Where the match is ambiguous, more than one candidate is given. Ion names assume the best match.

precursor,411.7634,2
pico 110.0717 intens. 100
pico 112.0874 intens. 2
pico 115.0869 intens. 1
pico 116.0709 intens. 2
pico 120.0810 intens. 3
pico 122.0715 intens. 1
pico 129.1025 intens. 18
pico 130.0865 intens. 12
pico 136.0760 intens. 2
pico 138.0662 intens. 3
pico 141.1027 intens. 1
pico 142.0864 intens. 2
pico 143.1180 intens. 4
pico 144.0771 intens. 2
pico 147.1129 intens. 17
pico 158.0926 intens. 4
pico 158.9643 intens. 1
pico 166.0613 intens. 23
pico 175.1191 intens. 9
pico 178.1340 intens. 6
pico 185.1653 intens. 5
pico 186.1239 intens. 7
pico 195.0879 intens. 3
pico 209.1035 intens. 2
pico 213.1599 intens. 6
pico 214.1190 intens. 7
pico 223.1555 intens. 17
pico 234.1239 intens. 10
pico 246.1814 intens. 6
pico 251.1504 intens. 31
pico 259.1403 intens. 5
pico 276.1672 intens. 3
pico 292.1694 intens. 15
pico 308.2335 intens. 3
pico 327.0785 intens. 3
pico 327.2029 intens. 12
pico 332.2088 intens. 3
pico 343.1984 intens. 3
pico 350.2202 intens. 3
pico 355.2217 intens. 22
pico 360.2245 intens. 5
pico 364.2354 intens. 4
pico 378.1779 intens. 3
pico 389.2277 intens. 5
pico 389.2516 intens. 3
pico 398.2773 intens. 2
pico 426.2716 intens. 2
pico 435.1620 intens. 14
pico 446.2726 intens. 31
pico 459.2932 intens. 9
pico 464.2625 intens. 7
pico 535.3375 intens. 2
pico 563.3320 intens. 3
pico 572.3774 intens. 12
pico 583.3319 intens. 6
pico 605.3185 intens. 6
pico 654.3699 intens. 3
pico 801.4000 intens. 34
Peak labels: 147.1129 y1 +K | 246.1814 y2 +V | 360.2245 y3 +N | 459.2932 y4 +V | 572.3774 y5 +L | 355.2217 y6++ +H | 251.1504 b2 +IH | 364.2354 b3 +L | 129.1025 y1-H2O | 130.0865 y1-NH3 | 343.1984 y3-NH3 | 223.1555 a2 | 185.1653 internal LV-CO | 186.1239 internal VN-CO | 213.1599 internal LV | 214.1190 internal VN | 327.2029 internal LVN | 350.2202 internal HLV | 426.2716 internal LVNV | 464.2625 internal HLVN | 110.0717 immonium H
Sequences that fit:
1) IHLVNVK - almost certain
Chemical formula: C38H67N11O9; Matched intensity: 58%; Protein: RCG31930 (Mup4, A0A8I6A4R9); Peptide ends: one end was not made by the enzyme; Stretches of unproven order: none

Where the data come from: This sample is of Rattus norvegicus origin. The study defines the protein composition of scent marks deposited by female rats and compares it with voided urine and clitoral gland extracts to identify the tissue origin of scent proteins. Samples come from Brown Norway and Wistar Han laboratory females and from wild-caught females, and were analysed by label-free quantitative proteomics. Conditions of this sample: method: nanoLC-MS/MS, data-dependent acquisition, label-free. Digestion: trypsin.